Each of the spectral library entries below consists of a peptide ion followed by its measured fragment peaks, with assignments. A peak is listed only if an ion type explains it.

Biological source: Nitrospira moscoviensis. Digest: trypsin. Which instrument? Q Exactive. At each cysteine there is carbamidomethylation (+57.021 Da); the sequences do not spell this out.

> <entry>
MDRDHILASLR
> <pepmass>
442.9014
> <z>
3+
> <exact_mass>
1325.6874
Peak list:
110.071,36 (immonium H)
112.087,15 (immonium R-NH3)
158.092,28 (y1-NH3)
175.118,100 (y1)
272.161,14 (LAS internal)
288.202,64 (y2)
328.134,25 (b5²⁺)
357.222,66 (y3-H2O)
446.271,47 (y4)
518.197,14 (b4)
559.352,40 (y5)
655.261,47 (b5)
Match confidence: 0.99

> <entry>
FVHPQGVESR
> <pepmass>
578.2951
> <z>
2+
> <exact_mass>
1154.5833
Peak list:
110.071,100 (immonium H)
120.080,21 (immonium F)
175.118,7 (y1)
219.148,8 (a2)
226.117,7 (PQ internal)
235.117,9 (HP internal)
237.133,8 (VH internal)
262.149,26 (y2)
366.189,10 (b3-H2O)
384.201,28 (b3)
386.699,11 (y7²⁺)
446.221,13 (y8-H2O²⁺)
455.226,13 (y8²⁺)
547.278,12 (y5)
772.390,92 (y7)
909.438,6 (y8)
Match confidence: 0.99